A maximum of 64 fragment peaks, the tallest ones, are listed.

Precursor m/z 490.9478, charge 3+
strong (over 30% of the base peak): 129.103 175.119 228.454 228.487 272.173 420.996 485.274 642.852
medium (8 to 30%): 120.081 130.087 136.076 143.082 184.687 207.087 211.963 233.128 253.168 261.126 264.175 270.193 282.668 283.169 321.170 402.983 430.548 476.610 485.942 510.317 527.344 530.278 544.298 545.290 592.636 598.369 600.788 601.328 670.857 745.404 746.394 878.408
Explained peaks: y1 at 175.119; y4 at 527.344; y4²⁺ at 264.175; y5 at 598.369; y9²⁺ at 544.298; y10²⁺ at 601.328; b2 at 270.193; b4 at 485.274; b6 at 745.404; y4-NH3 at 510.317; y11-NH3²⁺ at 670.857; b2-NH3 at 253.168; b5-H2O²⁺ at 282.668; immonium Y at 136.076
Putative peptide: LRNTPYQAPVRR
Match probability: 99%
Mods: none
Chemical formula: C64H107N23O17
Monoisotopic mass: 1469.8215 Da
Explained intensity: 35%
Bonds covered: 7 of 11
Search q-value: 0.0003
Protein's organism: Homo sapiens
Order not fixed by the main ion series: L1-R2, P5-Y6, P9-R11

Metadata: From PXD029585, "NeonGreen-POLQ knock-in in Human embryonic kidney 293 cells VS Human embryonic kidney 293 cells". Sample: Homo sapiens. The sample: strain: HEK-293T; material: nuclear extract; extract: mNeonGreen-Trap immunoprecipitation. The protease here was trypsin. Acquisition: HCD on Orbitrap Exploris 480.